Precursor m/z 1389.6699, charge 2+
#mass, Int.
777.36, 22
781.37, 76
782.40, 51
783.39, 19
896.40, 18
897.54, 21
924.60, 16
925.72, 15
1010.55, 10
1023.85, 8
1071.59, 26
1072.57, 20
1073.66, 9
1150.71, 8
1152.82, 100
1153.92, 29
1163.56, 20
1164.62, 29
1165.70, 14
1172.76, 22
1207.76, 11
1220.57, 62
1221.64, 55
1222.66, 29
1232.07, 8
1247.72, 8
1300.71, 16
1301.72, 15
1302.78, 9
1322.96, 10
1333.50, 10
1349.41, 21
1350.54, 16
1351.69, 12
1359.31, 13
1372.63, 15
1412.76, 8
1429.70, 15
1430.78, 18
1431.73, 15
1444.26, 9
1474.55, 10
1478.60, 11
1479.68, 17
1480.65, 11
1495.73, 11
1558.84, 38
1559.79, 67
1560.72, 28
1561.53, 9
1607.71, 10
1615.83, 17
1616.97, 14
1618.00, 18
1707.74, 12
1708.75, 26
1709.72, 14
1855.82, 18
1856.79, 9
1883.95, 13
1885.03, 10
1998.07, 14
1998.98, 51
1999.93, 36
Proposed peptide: [TMTpro]-SVASQFFTQEEGPGIDGMTTSER
Probability: 90%
Competing matches: n/a
Mods: a TMTpro tag on the N-terminus; Elemental formula: C112[13C]7H185N29[15N]2O43S; Calculated mass: 2777.3139 Da; Intensity explained: 36%; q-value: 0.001; From protein: Symplekin (SYMPK, Q92797); Measured neutral mass: 2777.325 Da
Assigned peaks: 777.36 is b5 | 781.37 is y7 | 896.40 is y8 | 924.60 is b6 | 1071.59 is b7 | 1072.57 is b7 M+1 | 1163.56 is y11 | 1172.76 is b8 | 1220.57 is y12 | 1221.64 is y12 M+1 | 1300.71 is b9 | 1301.72 is b9 M+1 | 1412.76 is b10-NH3 | 1429.70 is b10 | 1478.60 is y14 | 1558.84 is b11 | 1615.83 is b12 | 1616.97 is b12 M+1 | 1707.74 is y16 | 1998.07 is b16

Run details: The sample is from Homo sapiens. Sample conditions: strain: HEK293A; material: cells; extract: streptavidin pulldown of biotinylated proteins; multiplexed conditions: Galphaq(Q209L)-TurboID, Galphaq(wild type)-TurboID, TurboID-CaaX control. Peptides were generated by digestion with trypsin. The fragmentation method was CID, and the measurements were made on Orbitrap Fusion. MS2 resolution: low (0.5 m/z tolerance).